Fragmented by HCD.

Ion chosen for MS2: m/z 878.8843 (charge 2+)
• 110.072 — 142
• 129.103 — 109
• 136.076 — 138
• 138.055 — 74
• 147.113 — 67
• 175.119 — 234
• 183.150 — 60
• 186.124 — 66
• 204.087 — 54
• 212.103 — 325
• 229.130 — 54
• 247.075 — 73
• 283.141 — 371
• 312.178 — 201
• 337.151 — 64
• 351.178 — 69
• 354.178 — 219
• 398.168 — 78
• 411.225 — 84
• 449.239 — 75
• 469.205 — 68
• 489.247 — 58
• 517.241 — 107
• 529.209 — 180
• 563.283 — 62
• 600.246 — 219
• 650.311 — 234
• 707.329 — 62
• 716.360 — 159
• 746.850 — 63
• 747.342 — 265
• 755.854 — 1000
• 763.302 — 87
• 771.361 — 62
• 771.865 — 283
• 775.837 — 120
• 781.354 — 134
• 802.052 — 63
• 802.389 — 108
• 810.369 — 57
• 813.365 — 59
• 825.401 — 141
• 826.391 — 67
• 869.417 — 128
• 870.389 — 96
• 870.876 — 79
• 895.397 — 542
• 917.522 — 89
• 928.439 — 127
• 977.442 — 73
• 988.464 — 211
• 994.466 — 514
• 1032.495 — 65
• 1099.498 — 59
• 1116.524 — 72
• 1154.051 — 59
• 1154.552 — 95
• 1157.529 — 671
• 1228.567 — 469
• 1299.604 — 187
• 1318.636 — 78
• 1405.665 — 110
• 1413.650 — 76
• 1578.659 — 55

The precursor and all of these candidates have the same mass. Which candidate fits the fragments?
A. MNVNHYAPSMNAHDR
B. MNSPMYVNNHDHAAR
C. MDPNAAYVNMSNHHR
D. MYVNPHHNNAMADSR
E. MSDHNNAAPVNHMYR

Answer C: MDPNAAYVNMSNHHR. How many b and y ions match? 2 for A, 3 for B, 19 for C, 2 for D and 2 for E.

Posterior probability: 99%
Annotation: 110.07: imm H, 136.08: imm Y, 175.12: y1, 212.10: int(PN), 247.08: b2, 283.14: int(PNA), 312.18: y2, 354.18: int(PNAA), 398.17: int(DPNA), 449.24: y3, 517.24: int(PNAAY), 529.21: b5, 563.28: y4, 600.25: b6, 650.31: y5, 707.33: y12²⁺, 746.85: y13-H2O²⁺, 747.34: y13-NH3²⁺, 755.85: y13²⁺, 763.30: b7, 781.35: y6, 813.37: y14²⁺, 895.40: y7, 977.44: y8-NH3, 994.47: y8, 1157.53: y9, 1228.57: y10, 1299.60: y11, 1413.65: y12